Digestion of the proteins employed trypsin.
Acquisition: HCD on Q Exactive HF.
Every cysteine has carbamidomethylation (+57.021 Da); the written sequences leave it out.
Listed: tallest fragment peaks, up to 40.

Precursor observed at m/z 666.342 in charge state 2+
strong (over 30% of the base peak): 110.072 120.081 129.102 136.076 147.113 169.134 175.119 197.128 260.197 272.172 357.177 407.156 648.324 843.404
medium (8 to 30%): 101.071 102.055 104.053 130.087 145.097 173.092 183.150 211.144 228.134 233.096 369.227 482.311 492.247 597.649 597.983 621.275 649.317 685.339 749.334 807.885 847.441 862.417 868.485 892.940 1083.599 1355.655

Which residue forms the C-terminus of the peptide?
R (arginine).

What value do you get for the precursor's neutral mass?
The expression (m/z − 1.00728) × 2 evaluates to 1330.669 Da.

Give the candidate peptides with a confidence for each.
INELIQGNM(+15.99)QR
ID confidence: very high
Alternative assignments: nothing close

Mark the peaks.
| m/z | ion |
|---|---|
| 101.071 | immonium Q |
| 102.055 | immonium E |
| 104.053 | immonium M |
| 175.119 | y1 |
| 228.134 | b2 |
| 357.177 | b3 |
| 621.275 | y5 |
| 685.339 | y6-CH4SO |
| 749.334 | y6 |
| 862.417 | y7 |

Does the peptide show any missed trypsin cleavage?
No missed sites.

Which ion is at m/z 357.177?
The peak at m/z 357.177 comes from b3, that is, the first 3 residues (INE), charge 1+.